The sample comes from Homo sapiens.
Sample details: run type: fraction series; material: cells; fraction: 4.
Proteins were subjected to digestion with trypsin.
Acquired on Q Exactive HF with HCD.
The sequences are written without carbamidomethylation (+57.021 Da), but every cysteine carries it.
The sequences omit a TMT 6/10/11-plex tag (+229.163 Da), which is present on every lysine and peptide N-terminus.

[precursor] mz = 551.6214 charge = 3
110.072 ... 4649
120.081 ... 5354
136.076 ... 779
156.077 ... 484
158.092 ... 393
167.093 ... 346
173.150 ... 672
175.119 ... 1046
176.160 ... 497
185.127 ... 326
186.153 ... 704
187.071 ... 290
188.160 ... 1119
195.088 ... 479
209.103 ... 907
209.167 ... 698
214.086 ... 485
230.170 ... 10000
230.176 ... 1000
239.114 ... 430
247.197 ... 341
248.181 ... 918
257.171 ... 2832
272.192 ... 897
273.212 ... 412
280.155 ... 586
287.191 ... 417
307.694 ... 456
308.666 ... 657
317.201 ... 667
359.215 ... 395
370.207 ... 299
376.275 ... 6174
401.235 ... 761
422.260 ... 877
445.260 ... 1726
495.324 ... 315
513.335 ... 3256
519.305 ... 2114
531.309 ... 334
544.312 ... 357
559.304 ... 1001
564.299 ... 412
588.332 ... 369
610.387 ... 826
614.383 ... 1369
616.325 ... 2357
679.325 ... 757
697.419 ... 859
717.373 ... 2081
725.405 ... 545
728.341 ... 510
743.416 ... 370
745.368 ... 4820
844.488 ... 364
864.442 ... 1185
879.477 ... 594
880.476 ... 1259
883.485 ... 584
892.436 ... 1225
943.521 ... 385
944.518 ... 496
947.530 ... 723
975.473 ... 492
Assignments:
- 230.170: cleaved tag
- 376.275: y1
- 120.081: F immonium
- 745.368: b5
- 110.072: H immonium
- 513.335: y2
- 257.171: y2 2+
- 616.325: b4
- 717.373: a5
- 445.260: b2
- 614.383: y3
- 892.436: b6
- 864.442: a6
- 559.304: b3
- 697.419: y4-CH4SO
- 317.201: b1
- 728.341: b5-NH3
- 975.473: b7-CH4SO
- 307.694: y3 2+
- 239.114: int TH
- 588.332: a4
- 844.488: y5-CH4SO
- 531.309: a3
- 495.324: y2-H2O
- 187.071: int GE
Peptide matches:
1. SQNGEFM(+15.99)THK (99%)
Mods: oxidation on M7
Elemental formula: C65[13C]8H115N17[15N]2O22S
Error: +1.8 ppm
Bonds covered: 9 of 9
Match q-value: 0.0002
Measured neutral mass: 1651.842 Da
Order taken from the database: none